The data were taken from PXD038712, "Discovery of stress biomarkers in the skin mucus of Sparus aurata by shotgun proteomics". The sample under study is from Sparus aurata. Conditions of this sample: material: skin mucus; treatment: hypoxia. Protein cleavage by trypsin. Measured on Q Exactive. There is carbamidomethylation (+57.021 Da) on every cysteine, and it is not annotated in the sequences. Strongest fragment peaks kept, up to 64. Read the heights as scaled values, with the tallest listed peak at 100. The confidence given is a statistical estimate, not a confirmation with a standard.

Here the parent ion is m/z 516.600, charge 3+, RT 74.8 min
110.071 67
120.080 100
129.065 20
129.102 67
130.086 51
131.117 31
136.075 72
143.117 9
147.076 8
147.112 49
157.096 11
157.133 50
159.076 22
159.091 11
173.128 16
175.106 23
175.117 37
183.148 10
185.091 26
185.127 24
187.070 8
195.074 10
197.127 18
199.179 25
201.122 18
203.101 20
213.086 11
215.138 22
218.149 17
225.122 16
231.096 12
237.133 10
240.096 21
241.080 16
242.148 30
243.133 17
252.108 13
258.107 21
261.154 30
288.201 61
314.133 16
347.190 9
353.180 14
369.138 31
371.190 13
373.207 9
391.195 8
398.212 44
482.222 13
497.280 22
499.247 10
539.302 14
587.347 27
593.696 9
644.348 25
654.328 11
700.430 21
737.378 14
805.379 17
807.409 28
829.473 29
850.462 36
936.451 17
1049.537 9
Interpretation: LQEQLEYFVHNK (confidence 0.99)
Modified residues: none
Elemental formula: C71H106N18O21
Theoretical neutral mass: 1546.7780 Da
Explained intensity: 44%
Backbone bonds with an ion: 10 of 11
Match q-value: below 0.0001
From protein: 5'-3' exoribonuclease 1 (XRN1, A0A671WJG2)
Location: 143-154
Protein's organism: Sparus aurata
Observed mass: 1546.778 Da
Order taken from the database: L1-Q2
Identified fragments:
110.071,H immonium
120.080,F immonium
129.102,y1-H2O
130.086,y1-NH3
136.075,Y immonium
147.112,y1
225.122,b2-NH3
242.148,b2
261.154,y2
353.180,b3-H2O
371.190,b3
398.212,y3
482.222,b4-NH3
497.280,y4
499.247,b4
644.348,y5
807.409,y6
936.451,y7
1049.537,y8